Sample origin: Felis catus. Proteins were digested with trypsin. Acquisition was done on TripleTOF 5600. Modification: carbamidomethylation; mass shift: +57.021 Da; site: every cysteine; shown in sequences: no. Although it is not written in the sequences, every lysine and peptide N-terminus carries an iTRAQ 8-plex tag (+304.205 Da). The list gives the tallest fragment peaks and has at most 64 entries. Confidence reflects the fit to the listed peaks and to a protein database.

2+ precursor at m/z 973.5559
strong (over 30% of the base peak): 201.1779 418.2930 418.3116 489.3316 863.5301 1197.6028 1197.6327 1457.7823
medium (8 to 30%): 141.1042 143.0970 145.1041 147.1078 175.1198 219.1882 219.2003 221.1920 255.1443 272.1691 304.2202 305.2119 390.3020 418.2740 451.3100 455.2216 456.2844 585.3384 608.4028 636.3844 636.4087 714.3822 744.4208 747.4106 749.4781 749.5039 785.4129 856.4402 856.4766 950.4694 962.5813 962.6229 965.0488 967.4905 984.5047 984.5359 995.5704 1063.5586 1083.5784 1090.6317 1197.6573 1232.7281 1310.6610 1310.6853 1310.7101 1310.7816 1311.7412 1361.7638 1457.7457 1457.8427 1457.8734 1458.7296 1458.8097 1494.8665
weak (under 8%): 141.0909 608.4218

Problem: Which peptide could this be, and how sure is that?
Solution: LAFLNVQAAEEALPR [confident]

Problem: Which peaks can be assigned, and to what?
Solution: y1 175.12 | y2 272.17 | y4 456.28 | y5 585.34 | y6 714.38 | y7 785.41 | y8 856.44 | y9 984.50 | y10 1083.58 | y11 1197.63 | y12 1310.71 | y13 1457.78 | b1 418.29 | b2 489.33 | b3 636.41 | b4 749.48 | b5 863.53 | b6 962.58 | b9 1232.73 | b10 1361.76 | y2-NH3 255.14 | y9-NH3 967.49 | a1 390.30 | a3 608.40 | parent-NH3²⁺ 965.05 | tag ion 305.21

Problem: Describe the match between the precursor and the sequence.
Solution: theoretical_mz=973.5543; error=+1.7 ppm.

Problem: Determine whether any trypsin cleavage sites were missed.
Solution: Count: 0.

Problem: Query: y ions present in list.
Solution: y1, y2, y4, y5, y6, y7, y8, y9, y10, y11, y12 and y13.

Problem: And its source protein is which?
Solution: Glycerol-3-phosphate dehydrogenase, mitochondrial (GPD2, A0ABI7ZWU8), residues 595 to 609.